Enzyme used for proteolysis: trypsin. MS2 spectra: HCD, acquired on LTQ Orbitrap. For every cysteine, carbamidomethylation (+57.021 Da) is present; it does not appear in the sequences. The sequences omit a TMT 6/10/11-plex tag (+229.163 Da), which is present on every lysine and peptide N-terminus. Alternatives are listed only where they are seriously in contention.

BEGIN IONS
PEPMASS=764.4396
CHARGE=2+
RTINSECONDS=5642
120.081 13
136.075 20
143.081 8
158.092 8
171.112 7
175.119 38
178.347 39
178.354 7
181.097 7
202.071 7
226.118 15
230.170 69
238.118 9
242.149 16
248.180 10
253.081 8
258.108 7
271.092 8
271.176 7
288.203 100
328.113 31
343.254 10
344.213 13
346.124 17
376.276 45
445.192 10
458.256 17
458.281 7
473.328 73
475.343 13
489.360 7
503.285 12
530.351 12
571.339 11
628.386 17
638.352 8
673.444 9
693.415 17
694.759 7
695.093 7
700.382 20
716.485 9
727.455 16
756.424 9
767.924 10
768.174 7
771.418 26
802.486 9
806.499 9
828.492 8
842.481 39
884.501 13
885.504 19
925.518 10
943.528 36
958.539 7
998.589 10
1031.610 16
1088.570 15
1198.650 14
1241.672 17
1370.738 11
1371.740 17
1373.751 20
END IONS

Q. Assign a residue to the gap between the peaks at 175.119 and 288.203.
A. The gap amounts to 113.084; the matching residue is leucine or isoleucine (L/I) at residue mass 113.084.

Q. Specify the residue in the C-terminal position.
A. Residue: arginine (R).

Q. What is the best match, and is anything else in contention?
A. NNLEALLQDLR [99%]

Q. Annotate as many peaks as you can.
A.
175.119 → y1
288.203 → y2
828.492 → y7
344.213 → b1
458.256 → b2
571.339 → b3
700.382 → b4
771.418 → b5
884.501 → b6
158.092 → y1-NH3
271.176 → y2-NH3
230.170 → whole tag

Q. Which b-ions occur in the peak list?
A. b1, b2, b3, b4, b5 and b6.

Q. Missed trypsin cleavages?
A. No, none.

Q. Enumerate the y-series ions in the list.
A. y1, y2 and y7.

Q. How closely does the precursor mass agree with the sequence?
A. From the calculated m/z, 764.4382, an error of +1.8 ppm follows.